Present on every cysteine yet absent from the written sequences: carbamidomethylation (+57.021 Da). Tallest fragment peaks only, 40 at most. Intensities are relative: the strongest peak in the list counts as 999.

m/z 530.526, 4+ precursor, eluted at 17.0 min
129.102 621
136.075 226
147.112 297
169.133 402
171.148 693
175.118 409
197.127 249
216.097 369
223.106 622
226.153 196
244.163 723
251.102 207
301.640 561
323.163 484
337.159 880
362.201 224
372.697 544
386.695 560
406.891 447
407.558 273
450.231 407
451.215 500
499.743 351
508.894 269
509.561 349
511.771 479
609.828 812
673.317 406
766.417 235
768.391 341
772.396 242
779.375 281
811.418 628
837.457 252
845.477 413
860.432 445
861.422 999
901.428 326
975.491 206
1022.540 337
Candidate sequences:
- GVHNHGAVEPVGQAGSHAGLPK (confidence 90%)
Mods: none; Explained intensity: 54%; Cleavages seen: 10 of 21; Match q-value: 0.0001; Observed mass: 2118.075 Da; Order not shown by the fragments: G1-G6, G12-Q13, G15-L20
Fragment matches: [(147.112, "y_1 +K"), (244.163, "y_2 +P"), (766.417, "y_8"), (837.457, "y_9 +A"), (1022.540, "y_11 +GQ"), (511.771, "y_11^2"), (609.828, "y_13^2 +PV"), (406.891, "y_13^3"), (301.640, "b_6^2"), (673.317, "b_7 +A"), (337.159, "b_7^2"), (772.396, "b_8 +V"), (386.695, "b_8^2"), (901.428, "b_9 +E"), (451.215, "b_9^2"), (499.743, "b_10^2 +P"), (226.153, "y_2-H2O"), (129.102, "a_2"), (169.133, "internal-PV-CO"), (197.127, "internal-PV"), (216.097, "internal-AGS")]

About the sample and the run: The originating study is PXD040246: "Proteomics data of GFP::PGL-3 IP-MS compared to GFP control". Sample organism: Caenorhabditis elegans. Sample conditions: material: embryos; treatment: heat stress (26 °C); extract: GFP-Trap immunoprecipitation. Digest: trypsin. The measurements used Orbitrap Exploris 480 as the mass spectrometer and HCD for fragmentation.